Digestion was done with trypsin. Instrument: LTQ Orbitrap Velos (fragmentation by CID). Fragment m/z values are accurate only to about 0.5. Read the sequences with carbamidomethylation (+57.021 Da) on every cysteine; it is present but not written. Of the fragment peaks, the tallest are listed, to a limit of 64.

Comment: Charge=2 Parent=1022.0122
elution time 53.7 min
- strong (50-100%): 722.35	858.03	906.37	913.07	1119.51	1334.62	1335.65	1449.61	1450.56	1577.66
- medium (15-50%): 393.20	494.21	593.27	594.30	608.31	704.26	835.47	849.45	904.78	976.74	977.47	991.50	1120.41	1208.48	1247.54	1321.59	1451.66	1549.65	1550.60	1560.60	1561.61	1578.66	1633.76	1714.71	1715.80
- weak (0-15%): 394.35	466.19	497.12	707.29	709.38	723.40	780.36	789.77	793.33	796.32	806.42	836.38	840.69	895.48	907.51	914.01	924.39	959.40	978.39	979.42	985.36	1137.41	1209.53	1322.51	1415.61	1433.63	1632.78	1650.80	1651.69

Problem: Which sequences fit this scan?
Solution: TVQHQDSQVNALEVTPDR[Label:13C(6)]
Conf.: firm, 99%

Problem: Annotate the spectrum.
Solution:
y3 393.20
y3 M+1 394.35
b4 466.19
y4 494.21
y5 593.27
y6-H2O 704.26
b6 709.38
y6 722.35
y6 M+1 723.40
y14-H2O 2+ 780.36
b7 796.32
y7 835.47
y7 M+1 836.38
y15 2+ 858.03
y8 or b8-H2O 906.37
b8 924.39
y10 1119.51
y10 M+1 1120.41
b10 1137.41
b11 1208.48
b11 M+1 1209.53
y11 1247.54
b12 1321.59
b12 M+1 1322.51
y12 1334.62
y12 M+1 1335.65
b13-NH3 1433.63
y13 1449.61
b14 1549.65
b14 M+1 1550.60
y14 1577.66
y14 M+1 1578.66
b15-H2O 1632.78
b15-NH3 1633.76
b15 1650.80
b15 M+1 1651.69
y15 1714.71
y15 M+1 1715.80

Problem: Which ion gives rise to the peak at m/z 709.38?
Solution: The ion b6 gives the peak at m/z 709.38; it corresponds to the first 6 residues (TVQHQD), charge 1+.

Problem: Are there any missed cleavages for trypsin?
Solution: It has none.

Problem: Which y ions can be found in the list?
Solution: y3, y4, y5, y6, y7, y10, y11, y12, y13, y14 and y15.

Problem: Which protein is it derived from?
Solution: Target of rapamycin complex subunit LST8 (MLST8, Q9BVC4), residues 37 to 54.